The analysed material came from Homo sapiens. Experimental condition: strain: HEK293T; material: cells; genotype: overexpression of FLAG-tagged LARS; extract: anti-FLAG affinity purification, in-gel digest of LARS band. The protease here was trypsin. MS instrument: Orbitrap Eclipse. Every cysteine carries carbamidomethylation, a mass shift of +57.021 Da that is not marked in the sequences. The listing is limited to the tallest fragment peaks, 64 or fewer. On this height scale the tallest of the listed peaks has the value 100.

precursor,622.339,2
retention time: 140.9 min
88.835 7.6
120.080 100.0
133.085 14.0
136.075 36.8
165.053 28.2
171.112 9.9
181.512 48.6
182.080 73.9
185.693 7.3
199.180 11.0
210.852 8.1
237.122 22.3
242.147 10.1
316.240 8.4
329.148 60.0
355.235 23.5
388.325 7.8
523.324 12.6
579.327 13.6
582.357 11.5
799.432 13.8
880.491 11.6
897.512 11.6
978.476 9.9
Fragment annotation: 120.080 [imm. F], 136.075 [imm. Y], 171.112 [b2], 182.080 [y1], 242.147 [GLA internal], 329.148 [y2], 355.235 [b4], 582.357 [b6], 799.432 [b8-NH3], 897.512 [b9-H2O]
Putative IDs:
* LGLALNFSVFY (confident, 99%)
Modified residues: none
Chemical formula: C62H90N12O15
Calculated monoisotopic mass: 1242.6649 Da
Share of listed intensity explained: 62%
Backbone bonds with an ion: 5 of 10
Precursor neutral mass: 1242.663 Da
Specificity: one end was not made by the enzyme